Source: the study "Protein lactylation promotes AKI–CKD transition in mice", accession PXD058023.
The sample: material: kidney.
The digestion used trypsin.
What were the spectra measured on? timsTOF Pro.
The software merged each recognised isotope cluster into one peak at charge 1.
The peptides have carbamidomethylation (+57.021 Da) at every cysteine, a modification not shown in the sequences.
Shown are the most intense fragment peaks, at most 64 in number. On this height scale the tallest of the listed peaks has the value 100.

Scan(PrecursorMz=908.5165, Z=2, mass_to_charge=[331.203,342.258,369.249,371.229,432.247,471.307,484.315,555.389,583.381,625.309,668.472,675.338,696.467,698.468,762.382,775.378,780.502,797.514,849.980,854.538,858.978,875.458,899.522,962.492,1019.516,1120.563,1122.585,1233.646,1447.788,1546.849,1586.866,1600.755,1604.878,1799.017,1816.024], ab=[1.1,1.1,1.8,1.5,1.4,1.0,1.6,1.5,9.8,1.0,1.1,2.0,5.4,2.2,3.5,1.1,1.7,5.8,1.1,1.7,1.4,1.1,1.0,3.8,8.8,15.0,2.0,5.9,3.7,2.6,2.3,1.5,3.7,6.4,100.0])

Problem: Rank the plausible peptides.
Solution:
#1 VIGVK(+86.04)LTGSLSGWTSPK (confidence 90%)

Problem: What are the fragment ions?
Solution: y3 = 331.203, y4 = 432.247, y6 = 675.338, y7 = 762.382, y8 = 875.458, y9 = 962.492, y10 = 1019.516, y11 = 1120.563, y12 = 1233.646, y13 = 1447.788, y14 = 1546.849, y16(2+) = 858.978, b4 = 369.249, b5 = 583.381, b6 = 696.467, b7 = 797.514, b8 = 854.538, y15-NH3 = 1586.866, y16-H2O(2+) = 849.980, a5 = 555.389, a6 = 668.472, precursor-H2O(2+) = 899.522, precursor = 1816.024, internal-GVK(+86.04) = 371.229, internal-IGVK(+86.04) = 484.315

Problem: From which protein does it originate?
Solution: Aconitate hydratase, mitochondrial (Aco2, Q99KI0), residues 229 to 245.

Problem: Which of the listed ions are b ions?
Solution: b4, b5, b6, b7 and b8.